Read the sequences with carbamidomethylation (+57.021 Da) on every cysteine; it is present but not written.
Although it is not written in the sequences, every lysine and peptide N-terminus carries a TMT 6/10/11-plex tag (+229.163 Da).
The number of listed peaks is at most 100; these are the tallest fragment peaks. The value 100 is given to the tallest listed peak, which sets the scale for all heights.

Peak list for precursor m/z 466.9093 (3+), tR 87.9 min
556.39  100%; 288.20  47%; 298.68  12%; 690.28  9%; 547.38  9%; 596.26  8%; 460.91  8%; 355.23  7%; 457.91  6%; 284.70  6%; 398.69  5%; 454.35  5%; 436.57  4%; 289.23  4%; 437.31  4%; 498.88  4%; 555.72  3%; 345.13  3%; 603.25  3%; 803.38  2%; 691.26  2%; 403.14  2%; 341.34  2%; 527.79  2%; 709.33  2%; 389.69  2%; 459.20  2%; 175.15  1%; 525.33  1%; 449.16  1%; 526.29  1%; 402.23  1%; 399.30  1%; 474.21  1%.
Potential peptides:
1) N[+0.9840]GGHLSEADIR, 99%
Mods: deamidation on N1 | Elemental formula: C55[13C]4H96N17[15N]O21 | Theoretical neutral mass: 1397.7102 Da | Error: -2.9 ppm | Backbone bonds with an ion: 7 of 10 | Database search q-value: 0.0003 | From protein: Thymidine phosphorylase (Tymp, Q5FVR2) | Protein positions: 38-48 | Observed mass: 1397.706 Da | Residues whose order the peaks leave open: E7-A8, I10-R11
Fragment annotation: 556.39 (b9^2), 288.20 (y2), 298.68 (b4^2), 690.28 (y6), 547.38 (b9-18^2), 596.26 (b4), 460.91 (precursor-18^3), 355.23 (b5^2), 398.69 (b6^2), 454.35 (b7-18^2), 498.88 (b8^2), 345.13 (b1), 603.25 (y5), 803.38 (y7), 691.26 (y6 isotope), 403.14 (y3), 709.33 (b5), 459.20 (b3)

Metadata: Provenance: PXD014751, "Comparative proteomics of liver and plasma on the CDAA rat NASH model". In terms of species, the sample is from Rattus norvegicus. The sample: strain: Han Wistar (RjHan:WI); time: 12 weeks on diet; diet: CDAA and CSAA animals mixed in one TMT plex. The proteins were cleaved with trypsin. Recorded with CID fragmentation (instrument: Orbitrap Fusion Lumos). Low-resolution MS/MS; allow 0.5 m/z on fragment masses.